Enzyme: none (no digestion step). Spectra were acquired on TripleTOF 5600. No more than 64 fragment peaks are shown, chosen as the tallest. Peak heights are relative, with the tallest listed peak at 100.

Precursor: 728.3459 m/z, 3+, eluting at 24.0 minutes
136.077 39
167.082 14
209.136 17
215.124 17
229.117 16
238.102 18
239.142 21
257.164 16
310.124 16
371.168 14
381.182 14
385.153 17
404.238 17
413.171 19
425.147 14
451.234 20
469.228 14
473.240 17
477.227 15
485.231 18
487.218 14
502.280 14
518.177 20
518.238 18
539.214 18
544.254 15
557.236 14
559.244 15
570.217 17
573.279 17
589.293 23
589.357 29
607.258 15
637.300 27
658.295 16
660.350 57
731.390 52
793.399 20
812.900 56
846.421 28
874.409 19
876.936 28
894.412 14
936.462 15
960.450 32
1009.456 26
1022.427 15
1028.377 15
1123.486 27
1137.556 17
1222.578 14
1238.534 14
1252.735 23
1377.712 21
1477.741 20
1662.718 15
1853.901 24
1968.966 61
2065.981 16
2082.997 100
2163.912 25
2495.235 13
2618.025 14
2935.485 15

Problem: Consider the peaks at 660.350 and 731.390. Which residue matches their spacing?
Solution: That is a gap of 71.040, so it matches alanine (A) (residue mass 71.037).

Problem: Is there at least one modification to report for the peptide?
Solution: No.

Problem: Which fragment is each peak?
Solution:
| m/z | ion |
|---|---|
| 660.350 | y6+ |
| 812.900 | y14++ |
| 731.390 | y7+ |
| 960.450 | y9+ |
| 876.936 | y15++ |
| 846.421 | y8+ |
| 1853.901 | y16+ |
| 1477.741 | y13+ |
| 413.171 | b4-H2O+ |
| 559.244 | b5+ |
| 502.280 | y4+ |

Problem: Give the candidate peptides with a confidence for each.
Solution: VDDTQFVRFDNDAASPRMV - 99%

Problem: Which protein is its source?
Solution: HLA class I histocompatibility antigen, alpha chain E (HLA-E, P13747), residues 49 to 67.

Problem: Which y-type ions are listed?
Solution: y4, y6, y7, y8, y9, y13, y14, y15 and y16.